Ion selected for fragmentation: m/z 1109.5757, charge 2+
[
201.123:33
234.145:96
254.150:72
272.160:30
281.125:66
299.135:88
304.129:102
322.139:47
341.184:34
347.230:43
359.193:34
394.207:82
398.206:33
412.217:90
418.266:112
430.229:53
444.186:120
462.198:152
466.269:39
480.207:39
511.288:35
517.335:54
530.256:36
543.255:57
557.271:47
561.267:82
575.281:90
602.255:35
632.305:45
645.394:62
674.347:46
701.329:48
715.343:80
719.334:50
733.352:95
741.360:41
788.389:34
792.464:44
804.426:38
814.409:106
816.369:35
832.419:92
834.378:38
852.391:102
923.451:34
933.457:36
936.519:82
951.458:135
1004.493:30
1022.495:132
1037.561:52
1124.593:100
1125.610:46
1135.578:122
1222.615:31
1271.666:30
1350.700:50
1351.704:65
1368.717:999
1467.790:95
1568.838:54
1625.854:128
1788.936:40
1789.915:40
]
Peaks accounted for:
mz,ion
234.145,y2 +SK
347.230,y3 +I
418.266,y4 +A
517.335,y5 +V
645.394,y6 +Q
792.464,y7 +F
936.519,y9 +GS
1037.561,y10 +T
1124.593,y11 +S
1271.666,y12 +F
1368.717,y13 +P
1467.790,y14 +V
1568.838,y15 +T
1625.854,y16 +G
1788.936,y17 +Y
272.160,b3 +GTI
359.193,b4 +S
430.229,b5 +A
1350.700,y13-H2O
1351.704,y13-NH3
804.426,y16-H2O++
254.150,b3-H2O
341.184,b4-H2O
412.217,b5-H2O
575.281,b6-H2O
632.305,b7-H2O
733.352,b8-H2O
832.419,b9-H2O
201.123,int IS
304.129,int SAY-H2O
322.139,int SAY
Likeliest peptide: GTISAYGTVPFSTGSFQVAISK 0.99
PTMs: none
Monoisotopic mass: 2217.1317 Da
Precursor error: +2.3 ppm
Share of listed intensity explained: 59%
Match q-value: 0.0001
Protein's organism: Dreissena polymorpha

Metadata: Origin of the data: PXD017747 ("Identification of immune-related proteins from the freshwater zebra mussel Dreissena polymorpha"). Biological source: Dreissena polymorpha. The peptides come from proteins digested with trypsin. MS used: Q Exactive HF.